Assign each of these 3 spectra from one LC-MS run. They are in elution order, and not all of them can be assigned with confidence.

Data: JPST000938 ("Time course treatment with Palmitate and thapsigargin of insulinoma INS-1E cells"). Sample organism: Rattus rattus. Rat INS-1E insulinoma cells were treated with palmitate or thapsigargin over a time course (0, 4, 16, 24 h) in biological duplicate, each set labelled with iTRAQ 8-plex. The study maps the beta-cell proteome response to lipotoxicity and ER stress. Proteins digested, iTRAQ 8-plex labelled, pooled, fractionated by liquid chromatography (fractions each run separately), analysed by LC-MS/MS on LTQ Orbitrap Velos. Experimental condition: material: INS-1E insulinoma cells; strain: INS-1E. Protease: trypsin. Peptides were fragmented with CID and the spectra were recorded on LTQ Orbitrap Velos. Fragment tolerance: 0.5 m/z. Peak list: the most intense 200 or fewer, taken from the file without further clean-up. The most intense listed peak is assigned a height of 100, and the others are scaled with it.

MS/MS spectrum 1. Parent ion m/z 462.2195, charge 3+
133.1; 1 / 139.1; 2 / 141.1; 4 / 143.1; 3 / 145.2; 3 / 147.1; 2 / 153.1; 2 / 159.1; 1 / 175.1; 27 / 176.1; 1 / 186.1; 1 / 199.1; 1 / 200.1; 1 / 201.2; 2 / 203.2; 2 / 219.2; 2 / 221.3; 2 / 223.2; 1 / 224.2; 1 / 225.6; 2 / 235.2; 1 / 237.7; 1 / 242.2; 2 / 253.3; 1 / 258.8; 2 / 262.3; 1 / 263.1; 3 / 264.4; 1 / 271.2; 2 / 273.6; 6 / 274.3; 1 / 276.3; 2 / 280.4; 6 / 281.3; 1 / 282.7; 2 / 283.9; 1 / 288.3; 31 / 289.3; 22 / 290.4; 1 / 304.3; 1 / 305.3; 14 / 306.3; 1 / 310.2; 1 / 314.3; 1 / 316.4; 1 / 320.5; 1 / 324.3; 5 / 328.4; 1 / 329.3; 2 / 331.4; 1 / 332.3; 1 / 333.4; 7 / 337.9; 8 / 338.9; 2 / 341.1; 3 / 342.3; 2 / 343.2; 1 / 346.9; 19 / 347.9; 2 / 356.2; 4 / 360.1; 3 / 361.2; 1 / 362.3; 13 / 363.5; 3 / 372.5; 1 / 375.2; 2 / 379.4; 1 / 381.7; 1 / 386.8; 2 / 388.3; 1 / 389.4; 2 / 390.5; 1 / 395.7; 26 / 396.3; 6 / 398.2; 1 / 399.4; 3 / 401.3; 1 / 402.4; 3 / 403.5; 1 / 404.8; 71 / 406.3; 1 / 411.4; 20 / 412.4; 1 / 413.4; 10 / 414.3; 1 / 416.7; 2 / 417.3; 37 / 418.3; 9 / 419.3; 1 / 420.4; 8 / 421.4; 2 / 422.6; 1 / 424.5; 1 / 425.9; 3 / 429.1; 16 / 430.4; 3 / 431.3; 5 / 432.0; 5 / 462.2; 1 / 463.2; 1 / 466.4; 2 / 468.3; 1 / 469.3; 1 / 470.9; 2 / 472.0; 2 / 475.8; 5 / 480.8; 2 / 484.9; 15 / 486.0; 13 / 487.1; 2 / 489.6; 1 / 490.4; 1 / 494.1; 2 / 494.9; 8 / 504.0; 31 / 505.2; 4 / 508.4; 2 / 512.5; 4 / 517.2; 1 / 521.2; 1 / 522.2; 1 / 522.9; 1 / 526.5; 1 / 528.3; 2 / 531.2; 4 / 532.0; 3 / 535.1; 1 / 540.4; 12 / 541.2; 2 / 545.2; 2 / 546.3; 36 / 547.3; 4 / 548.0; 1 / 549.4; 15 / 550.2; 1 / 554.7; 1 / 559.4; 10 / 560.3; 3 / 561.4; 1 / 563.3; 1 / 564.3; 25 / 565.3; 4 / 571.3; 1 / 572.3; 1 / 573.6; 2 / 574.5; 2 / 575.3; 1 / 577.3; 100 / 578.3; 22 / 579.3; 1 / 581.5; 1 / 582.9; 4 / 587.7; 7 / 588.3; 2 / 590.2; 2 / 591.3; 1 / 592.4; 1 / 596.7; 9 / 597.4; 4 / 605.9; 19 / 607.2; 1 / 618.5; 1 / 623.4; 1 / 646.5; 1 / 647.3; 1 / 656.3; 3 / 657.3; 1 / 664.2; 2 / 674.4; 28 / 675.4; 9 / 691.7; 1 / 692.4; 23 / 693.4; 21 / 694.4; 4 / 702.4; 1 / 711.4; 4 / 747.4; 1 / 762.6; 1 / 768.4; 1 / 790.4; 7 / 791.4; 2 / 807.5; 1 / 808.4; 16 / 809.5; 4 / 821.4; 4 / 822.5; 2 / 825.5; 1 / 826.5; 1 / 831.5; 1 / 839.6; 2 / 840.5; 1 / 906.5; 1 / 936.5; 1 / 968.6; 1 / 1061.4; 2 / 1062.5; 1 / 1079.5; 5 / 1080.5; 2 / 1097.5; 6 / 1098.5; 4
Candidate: [+304.2054]-GS[-18.0106]DFDC[+57.0215]ELR (0.45); or [+304.2054]-GSDFD[-18.0106]C[+57.0215]ELR (0.35); or [+304.2054]-GSD[-18.0106]FDC[+57.0215]ELR (0.10)
The doubt is over which residue is modified.
Matched peaks (first sequence): 175.1 = y1 +R | 288.3 = y2 +L | 417.3 = y3 +E | 577.3 = y4 +C[+57.0215] | 692.4 = y5 +D | 346.9 = y5++ | 420.4 = y6++ +F | 512.5 = y8++ +S[-18.0106]D | 362.3 = b1 +[+304.2054]-G | 431.3 = b2 +S[-18.0106] | 546.3 = b3 +D | 808.4 = b5 +FD | 404.8 = b5++ | 484.9 = b6++ +C[+57.0215] | 1097.5 = b7 +E | 549.4 = b7++ | 605.9 = b8++ +L | 559.4 = y4-H2O | 674.4 = y5-H2O | 411.4 = y6-H2O++ | 790.4 = b5-H2O | 395.7 = b5-H2O++ | 1079.5 = b7-H2O | 540.4 = b7-H2O++ | 596.7 = b8-H2O++ | 363.5 = b1 M+1 | 418.3 = y3 M+1 | 547.3 = b3 M+1 | 578.3 = y4 M+1 | 675.4 = y5-H2O M+1 | 791.4 = b5-H2O M+1 | 809.5 = b5 M+1 | 1080.5 = b7-H2O M+1 | 1098.5 = b7 M+1

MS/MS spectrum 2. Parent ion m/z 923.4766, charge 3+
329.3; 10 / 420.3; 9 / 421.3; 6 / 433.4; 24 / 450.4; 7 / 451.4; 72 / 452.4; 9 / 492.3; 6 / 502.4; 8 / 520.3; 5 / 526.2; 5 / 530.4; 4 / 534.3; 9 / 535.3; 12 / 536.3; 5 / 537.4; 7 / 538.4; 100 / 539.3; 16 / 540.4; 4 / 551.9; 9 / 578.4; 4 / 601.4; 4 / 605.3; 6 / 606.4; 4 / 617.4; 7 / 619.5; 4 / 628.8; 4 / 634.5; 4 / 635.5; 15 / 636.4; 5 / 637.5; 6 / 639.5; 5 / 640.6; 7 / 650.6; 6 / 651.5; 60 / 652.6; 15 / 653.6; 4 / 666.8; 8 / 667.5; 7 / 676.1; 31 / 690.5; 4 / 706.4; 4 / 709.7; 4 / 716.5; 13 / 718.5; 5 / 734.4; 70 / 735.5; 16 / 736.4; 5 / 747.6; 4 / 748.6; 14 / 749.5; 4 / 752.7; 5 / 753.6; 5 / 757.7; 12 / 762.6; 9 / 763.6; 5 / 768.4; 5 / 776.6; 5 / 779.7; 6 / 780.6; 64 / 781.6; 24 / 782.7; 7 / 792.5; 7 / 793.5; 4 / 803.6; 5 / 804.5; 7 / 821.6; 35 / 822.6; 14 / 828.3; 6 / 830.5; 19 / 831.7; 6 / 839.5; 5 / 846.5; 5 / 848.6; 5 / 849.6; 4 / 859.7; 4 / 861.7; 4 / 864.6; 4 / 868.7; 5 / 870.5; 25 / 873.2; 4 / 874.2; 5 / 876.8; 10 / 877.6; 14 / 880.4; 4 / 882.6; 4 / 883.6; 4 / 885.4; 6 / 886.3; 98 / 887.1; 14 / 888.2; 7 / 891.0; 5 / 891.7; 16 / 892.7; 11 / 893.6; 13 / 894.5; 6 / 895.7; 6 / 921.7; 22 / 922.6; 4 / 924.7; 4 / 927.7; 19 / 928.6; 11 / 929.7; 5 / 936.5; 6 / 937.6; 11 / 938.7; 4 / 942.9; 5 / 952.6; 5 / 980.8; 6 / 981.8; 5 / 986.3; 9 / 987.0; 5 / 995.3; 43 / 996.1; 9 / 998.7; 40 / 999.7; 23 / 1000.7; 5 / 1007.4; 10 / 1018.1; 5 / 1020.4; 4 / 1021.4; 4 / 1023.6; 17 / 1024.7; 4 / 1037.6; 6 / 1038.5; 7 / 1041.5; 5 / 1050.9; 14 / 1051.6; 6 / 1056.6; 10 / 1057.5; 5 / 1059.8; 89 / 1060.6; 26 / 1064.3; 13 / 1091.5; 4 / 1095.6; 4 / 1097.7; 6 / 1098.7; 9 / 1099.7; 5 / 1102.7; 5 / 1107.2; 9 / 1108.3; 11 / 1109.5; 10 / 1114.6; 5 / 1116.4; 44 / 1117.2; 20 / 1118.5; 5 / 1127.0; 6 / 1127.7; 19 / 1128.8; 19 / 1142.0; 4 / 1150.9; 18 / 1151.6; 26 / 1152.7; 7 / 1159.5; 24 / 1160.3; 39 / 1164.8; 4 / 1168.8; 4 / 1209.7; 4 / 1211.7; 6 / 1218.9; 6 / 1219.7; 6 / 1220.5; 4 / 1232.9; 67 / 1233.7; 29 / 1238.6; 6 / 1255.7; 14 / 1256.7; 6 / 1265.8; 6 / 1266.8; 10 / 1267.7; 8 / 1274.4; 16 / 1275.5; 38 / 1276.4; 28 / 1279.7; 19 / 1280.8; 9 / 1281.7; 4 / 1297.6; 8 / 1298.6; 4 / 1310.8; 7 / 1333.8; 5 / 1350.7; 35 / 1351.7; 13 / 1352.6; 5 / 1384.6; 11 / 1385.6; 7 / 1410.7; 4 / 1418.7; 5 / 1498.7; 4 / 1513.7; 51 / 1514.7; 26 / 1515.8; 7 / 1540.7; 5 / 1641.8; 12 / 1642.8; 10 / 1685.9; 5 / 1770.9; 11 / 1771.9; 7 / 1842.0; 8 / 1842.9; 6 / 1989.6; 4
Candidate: [+304.2054]-QTTVSN[+0.9840]SQQAYQEAFEISK[+304.2054] (0.80)
Matched peaks: 451.4 = y1 +K[+304.2054] | 538.4 = y2 +S | 651.5 = y3 +I | 780.6 = y4 +E | 927.7 = y5 +F | 998.7 = y6 +A | 1127.7 = y7 +E | 1255.7 = y8 +Q | 1018.1 = y15++ | 1168.8 = y18++ +TTV | 433.4 = b1 +[+304.2054]-Q | 534.3 = b2 +T | 635.5 = b3 +T | 734.4 = b4 +V | 936.5 = b6 +SN[+0.9840] | 1023.6 = b7 +S | 1151.6 = b8 +Q | 1279.7 = b9 +Q | 1350.7 = b10 +A | 676.1 = b10++ | 1513.7 = b11 +Y | 757.7 = b11++ | 1641.8 = b12 +Q | 1770.9 = b13 +E | 886.3 = b13++ | 1842.0 = b14 +A | 995.3 = b15++ +F | 1059.8 = b16++ +E | 1116.4 = b17++ +I | 762.6 = y4-H2O | 716.5 = b4-H2O | 748.6 = b11-H2O++ | 986.3 = b15-H2O++ | 1107.2 = b17-H2O++ | 821.6 = b5 or b12++ | 452.4 = y1 M+1 | 539.3 = y2 M+1 | 636.4 = b3 M+1 | 652.6 = y3 M+1 | 735.5 = b4 M+1 | 781.6 = y4 M+1 | 928.6 = y5 M+1 | 999.7 = y6 M+1 | 1024.7 = b7 M+1 | 1152.7 = b8 M+1 | 1256.7 = y8 M+1 | 1280.8 = b9 M+1 | 1351.7 = b10 M+1 | 1514.7 = b11 M+1 | 1642.8 = b12 M+1 | 1771.9 = b13 M+1 | 1842.9 = b14 M+1

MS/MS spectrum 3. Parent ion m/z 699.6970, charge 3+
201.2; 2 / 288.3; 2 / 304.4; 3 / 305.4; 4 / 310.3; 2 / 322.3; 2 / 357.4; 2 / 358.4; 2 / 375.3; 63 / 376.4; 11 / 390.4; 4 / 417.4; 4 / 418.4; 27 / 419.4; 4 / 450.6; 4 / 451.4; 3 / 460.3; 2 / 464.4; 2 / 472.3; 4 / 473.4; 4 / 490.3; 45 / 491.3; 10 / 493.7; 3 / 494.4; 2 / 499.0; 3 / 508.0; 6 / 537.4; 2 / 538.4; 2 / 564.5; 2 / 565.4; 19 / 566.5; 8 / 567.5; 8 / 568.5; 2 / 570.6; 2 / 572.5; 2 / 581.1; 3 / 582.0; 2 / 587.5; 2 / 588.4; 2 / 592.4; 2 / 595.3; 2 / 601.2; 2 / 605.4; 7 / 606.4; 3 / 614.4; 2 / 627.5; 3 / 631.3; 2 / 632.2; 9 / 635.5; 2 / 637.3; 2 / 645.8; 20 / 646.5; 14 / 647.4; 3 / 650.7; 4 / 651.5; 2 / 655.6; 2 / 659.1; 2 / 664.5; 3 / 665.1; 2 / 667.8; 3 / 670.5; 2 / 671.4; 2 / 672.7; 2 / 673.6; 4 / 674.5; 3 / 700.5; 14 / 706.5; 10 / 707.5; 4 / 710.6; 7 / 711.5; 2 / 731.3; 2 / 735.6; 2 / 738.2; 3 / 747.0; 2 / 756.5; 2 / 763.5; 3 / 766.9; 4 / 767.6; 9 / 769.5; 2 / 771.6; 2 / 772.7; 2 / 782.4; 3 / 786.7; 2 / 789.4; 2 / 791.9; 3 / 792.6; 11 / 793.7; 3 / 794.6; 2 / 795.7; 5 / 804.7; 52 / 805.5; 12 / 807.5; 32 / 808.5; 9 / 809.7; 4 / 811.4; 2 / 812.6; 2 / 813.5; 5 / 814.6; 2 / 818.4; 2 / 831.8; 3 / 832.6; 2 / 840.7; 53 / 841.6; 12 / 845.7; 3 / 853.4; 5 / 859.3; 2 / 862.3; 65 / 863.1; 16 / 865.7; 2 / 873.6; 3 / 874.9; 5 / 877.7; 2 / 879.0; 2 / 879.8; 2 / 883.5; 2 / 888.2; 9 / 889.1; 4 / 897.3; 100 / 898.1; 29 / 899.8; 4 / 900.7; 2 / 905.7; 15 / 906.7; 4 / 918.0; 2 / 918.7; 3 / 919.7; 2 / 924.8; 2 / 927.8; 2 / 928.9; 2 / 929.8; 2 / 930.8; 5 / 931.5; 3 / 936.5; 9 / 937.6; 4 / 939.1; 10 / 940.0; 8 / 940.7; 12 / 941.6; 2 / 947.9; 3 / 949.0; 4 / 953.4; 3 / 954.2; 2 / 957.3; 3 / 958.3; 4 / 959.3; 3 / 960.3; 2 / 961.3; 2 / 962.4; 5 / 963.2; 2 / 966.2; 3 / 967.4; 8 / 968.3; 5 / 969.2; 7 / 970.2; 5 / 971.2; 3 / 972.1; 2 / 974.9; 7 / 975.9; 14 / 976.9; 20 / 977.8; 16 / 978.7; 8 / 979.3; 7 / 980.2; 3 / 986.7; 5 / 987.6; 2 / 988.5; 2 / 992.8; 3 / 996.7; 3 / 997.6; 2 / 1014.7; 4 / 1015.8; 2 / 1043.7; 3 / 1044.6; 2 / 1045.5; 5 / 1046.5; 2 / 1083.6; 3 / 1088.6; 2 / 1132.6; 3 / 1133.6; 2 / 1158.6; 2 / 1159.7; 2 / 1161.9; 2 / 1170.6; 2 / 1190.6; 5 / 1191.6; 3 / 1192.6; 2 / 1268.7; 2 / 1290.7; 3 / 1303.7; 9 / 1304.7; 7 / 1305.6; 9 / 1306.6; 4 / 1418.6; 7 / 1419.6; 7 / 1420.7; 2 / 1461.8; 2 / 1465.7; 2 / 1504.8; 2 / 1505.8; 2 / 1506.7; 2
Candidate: unassigned